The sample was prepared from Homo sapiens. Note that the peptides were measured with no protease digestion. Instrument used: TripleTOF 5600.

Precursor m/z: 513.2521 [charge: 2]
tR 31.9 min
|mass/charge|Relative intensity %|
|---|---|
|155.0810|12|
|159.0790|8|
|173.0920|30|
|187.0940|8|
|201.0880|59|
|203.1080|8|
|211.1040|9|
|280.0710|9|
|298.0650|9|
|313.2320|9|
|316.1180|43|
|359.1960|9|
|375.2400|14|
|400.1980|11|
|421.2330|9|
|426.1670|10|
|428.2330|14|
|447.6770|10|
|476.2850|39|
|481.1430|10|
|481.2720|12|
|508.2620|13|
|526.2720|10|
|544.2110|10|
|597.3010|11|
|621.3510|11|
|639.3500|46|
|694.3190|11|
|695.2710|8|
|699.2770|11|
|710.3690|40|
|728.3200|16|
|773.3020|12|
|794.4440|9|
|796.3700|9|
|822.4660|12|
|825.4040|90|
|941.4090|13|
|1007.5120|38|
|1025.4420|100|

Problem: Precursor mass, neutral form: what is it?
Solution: In daltons, 1024.490, from (m/z − 1.00728) × 2.

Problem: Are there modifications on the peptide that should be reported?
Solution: No.

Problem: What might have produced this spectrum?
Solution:
1) AEDAYTSRL	99%

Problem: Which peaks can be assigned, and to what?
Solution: 375.2400 y3, 476.2850 y4, 639.3500 y5, 710.3690 y6, 825.4040 y7, 201.0880 b2, 316.1180 b3, 621.3510 y5-18, 173.0920 a2

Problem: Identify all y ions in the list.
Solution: y3, y4, y5, y6 and y7.

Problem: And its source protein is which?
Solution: Clustered mitochondria protein homolog (CLUH, O75153), residues 336 to 344.

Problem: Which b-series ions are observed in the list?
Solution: b2 and b3.

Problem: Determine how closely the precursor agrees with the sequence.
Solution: A theoretical m/z of 513.2485 puts the error at +6.9 ppm.